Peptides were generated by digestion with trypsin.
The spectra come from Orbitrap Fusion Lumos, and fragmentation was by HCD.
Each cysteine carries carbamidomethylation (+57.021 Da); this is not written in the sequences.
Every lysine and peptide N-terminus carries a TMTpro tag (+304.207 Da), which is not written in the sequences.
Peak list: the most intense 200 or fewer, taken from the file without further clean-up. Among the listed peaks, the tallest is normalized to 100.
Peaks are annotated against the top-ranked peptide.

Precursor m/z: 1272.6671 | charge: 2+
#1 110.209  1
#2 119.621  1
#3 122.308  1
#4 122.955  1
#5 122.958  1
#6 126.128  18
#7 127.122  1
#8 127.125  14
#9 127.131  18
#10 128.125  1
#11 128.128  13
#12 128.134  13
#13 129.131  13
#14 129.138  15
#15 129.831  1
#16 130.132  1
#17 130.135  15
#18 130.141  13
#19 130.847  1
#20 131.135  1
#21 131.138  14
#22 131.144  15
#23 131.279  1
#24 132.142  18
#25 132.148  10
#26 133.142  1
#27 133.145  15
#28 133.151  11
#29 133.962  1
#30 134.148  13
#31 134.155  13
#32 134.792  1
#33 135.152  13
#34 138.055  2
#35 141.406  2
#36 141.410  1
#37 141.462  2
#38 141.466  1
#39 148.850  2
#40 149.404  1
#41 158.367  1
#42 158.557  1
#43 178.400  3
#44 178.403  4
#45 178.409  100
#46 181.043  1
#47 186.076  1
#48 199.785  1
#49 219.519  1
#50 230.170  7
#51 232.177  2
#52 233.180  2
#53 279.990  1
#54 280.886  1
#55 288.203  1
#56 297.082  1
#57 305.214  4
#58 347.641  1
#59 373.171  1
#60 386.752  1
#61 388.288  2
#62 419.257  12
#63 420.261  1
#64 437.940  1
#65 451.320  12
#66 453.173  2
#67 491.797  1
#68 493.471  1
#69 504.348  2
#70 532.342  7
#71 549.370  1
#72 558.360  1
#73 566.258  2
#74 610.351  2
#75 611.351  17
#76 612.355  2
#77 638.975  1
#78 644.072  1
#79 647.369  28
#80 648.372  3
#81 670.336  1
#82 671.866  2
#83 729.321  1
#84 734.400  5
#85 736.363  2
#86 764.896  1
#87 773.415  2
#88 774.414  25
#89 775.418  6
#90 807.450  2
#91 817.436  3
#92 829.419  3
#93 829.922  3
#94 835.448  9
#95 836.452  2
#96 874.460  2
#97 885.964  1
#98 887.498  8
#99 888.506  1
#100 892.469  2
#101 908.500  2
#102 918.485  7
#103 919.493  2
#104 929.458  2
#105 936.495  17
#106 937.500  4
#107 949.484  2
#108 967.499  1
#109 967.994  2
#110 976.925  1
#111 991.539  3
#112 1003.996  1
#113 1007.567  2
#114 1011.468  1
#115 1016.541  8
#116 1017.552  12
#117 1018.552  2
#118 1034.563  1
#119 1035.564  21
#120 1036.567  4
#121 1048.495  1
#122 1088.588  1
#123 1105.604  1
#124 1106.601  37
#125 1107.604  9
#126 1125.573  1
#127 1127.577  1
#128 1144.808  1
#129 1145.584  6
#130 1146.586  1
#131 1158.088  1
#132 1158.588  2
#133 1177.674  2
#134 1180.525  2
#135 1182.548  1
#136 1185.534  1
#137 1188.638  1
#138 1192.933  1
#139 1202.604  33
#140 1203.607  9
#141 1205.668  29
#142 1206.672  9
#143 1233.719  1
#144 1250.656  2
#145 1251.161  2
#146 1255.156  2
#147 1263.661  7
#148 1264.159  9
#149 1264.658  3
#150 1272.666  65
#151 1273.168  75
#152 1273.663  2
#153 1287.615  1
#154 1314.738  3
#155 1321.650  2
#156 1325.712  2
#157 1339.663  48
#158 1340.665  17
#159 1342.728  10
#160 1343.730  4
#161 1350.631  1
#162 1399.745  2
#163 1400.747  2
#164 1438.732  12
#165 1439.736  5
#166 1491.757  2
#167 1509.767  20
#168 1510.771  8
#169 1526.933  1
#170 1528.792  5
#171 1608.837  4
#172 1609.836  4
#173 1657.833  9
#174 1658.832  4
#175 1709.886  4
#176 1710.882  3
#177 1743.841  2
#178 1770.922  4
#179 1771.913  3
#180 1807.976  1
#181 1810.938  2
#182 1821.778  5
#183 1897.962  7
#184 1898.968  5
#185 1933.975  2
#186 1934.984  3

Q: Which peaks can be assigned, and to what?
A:
m/z 1273.17: precursor^2 isotope
m/z 1272.67: precursor^2
m/z 1339.66: y8
m/z 1106.60: b8
m/z 1202.60: y7
m/z 1205.67: b9
m/z 647.37: b3
m/z 774.41: y3
m/z 1035.56: b7
m/z 1509.77: y10
m/z 127.13: reporter
m/z 126.13: reporter
m/z 132.14: reporter
m/z 611.35: y2
m/z 936.50: b6
m/z 1340.67: y8 isotope
m/z 133.15: reporter
m/z 131.14: reporter
m/z 129.14: reporter
m/z 130.14: reporter
m/z 131.14: reporter
m/z 127.13: reporter
m/z 134.16: reporter
m/z 129.13: reporter
m/z 130.14: reporter
m/z 128.13: reporter
m/z 135.15: reporter
m/z 134.15: reporter
m/z 128.13: reporter
m/z 451.32: y1
m/z 1017.55: b7-H2O
m/z 1438.73: y9
m/z 419.26: b1
m/z 133.15: reporter
m/z 1342.73: b10
m/z 132.15: reporter
m/z 1203.61: y7 isotope
m/z 1107.60: b8 isotope
m/z 1264.16: precursor-H2O^2 isotope
m/z 835.45: b5
m/z 1657.83: b13
m/z 1206.67: b9 isotope
m/z 1510.77: y10 isotope
m/z 1016.54: y5
m/z 887.50: y4
m/z 918.49: b6-H2O
m/z 1897.96: y14
m/z 1263.66: precursor-H2O^2
m/z 532.34: b2
m/z 1145.58: y6
m/z 775.42: y3 isotope
m/z 1528.79: b12
m/z 1898.97: y14 isotope
m/z 1439.74: y9 isotope
m/z 734.40: b4
m/z 1609.84: y11 isotope
m/z 1658.83: b13 isotope
m/z 937.50: b6 isotope
m/z 1608.84: y11
m/z 1709.89: y12
m/z 1770.92: b14
m/z 1036.57: b7 isotope
m/z 1343.73: b10 isotope
m/z 305.21: cleaved tag
m/z 829.92: b13^2 isotope
m/z 1710.88: y12 isotope
m/z 1771.91: b14 isotope
m/z 1934.98: b15 isotope
m/z 817.44: b5-H2O
m/z 648.37: b3 isotope
m/z 829.42: b13^2
m/z 1314.74: a10
m/z 1264.66: precursor-H2O^2 2nd isotope
m/z 1177.67: a9
m/z 908.50: a6
m/z 504.35: a2
m/z 1273.66: precursor^2 2nd isotope
m/z 1399.75: b11
m/z 1400.75: b11 isotope
m/z 949.48: y14^2
m/z 1018.55: b7-H2O isotope
m/z 1007.57: a7
m/z 612.36: y2 isotope
m/z 807.45: a5
m/z 671.87: b10^2
m/z 836.45: b5 isotope
m/z 1810.94: y13
m/z 1933.98: b15
m/z 1325.71: b10-NH3
m/z 1321.65: y8-H2O
m/z 453.17: int. HGEE
m/z 967.99: b15^2 isotope
m/z 919.49: b6-H2O isotope
m/z 1491.76: y10-H2O
m/z 1127.58: y6-H2O
m/z 885.96: b14^2
m/z 670.34: y8^2
m/z 1188.64: b9-NH3
m/z 1146.59: y6 isotope
m/z 420.26: b1 isotope
m/z 967.50: b15^2
m/z 131.14: reporter
m/z 888.51: y4 isotope
m/z 1088.59: b8-H2O
m/z 764.90: b12^2
m/z 128.13: reporter
m/z 127.12: reporter
m/z 133.14: reporter
m/z 130.13: reporter

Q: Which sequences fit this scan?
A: NLDSTTVAVHGEEIYCK [0.99]

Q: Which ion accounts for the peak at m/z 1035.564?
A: The peak at m/z 1035.564 belongs to b7, i.e. the first 7 residues (NLDSTTV), charge 1+.